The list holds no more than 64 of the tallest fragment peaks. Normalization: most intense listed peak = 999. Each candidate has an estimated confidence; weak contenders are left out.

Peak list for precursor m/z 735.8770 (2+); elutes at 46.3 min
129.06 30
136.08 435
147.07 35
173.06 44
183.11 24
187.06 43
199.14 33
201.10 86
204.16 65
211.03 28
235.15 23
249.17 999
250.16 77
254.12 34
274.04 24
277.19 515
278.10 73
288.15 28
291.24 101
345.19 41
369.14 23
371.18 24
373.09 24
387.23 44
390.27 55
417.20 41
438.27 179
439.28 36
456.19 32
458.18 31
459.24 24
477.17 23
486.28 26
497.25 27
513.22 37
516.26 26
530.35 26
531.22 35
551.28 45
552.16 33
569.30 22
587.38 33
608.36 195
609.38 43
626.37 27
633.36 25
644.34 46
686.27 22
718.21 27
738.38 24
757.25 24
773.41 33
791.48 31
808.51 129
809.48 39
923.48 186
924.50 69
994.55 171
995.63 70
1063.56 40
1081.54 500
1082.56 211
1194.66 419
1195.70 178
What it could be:
  YIISADAEGLFSGK, 0.99
PTMs: none; Mass error: -0.5 ppm; Explained intensity: 73%; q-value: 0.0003; Source protein: Major tropism determinant N-terminal domain-containing protein (Ccel_1095, B8HZV4); Residues: 202-215; Observed mass: 1469.739 Da
What each peak is: {"129.06": "y(1)-H2O", "147.07": "y(1)", "187.06": "y(2)-NH3", "204.16": "y(2)", "249.17": "a(2)", "277.19": "b(2)", "291.24": "y(3)", "390.27": "b(3)", "438.27": "y(4)", "439.28": "y(4) isotope", "477.17": "b(4)", "530.35": "b(5)-H2O", "551.28": "y(5)", "608.36": "y(6)", "609.38": "y(6) isotope", "791.48": "y(8)-NH3", "808.51": "y(8)", "809.48": "y(8) isotope", "923.48": "y(9)", "924.50": "y(9) isotope", "994.55": "y(10)", "995.63": "y(10) isotope", "1063.56": "y(11)-H2O", "1081.54": "y(11)", "1082.56": "y(11) isotope", "1194.66": "y(12)", "1195.70": "y(12) isotope"}

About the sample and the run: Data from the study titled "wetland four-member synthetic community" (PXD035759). The protease used was trypsin. MS/MS on LTQ Orbitrap Elite, fragmentation by HCD. Fragment masses are of low resolution, good to about 0.5 m/z.